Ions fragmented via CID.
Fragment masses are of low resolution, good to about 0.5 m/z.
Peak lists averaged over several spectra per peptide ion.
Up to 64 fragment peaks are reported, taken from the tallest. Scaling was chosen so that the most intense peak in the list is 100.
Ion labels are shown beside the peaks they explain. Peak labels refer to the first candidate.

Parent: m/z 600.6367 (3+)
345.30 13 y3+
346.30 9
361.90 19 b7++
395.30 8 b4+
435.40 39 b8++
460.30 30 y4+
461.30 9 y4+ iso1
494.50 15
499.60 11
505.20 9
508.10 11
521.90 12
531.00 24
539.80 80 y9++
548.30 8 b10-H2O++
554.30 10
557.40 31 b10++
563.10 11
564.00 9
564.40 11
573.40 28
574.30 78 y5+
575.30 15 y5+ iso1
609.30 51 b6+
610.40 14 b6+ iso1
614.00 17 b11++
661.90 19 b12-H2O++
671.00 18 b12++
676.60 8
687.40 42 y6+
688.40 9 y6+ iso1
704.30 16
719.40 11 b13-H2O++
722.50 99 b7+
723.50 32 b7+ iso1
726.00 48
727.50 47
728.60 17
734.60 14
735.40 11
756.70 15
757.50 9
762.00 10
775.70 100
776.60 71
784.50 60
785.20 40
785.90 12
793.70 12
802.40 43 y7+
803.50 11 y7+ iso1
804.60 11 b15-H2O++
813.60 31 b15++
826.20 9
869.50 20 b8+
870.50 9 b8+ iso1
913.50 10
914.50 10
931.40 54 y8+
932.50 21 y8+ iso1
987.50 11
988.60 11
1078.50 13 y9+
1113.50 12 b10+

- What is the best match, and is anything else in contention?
  HSGITLLM[Oxidation]EDLNDGLR [99%]

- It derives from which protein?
  Valine--pyruvate aminotransferase (avtA, P09053), residues 13 to 28.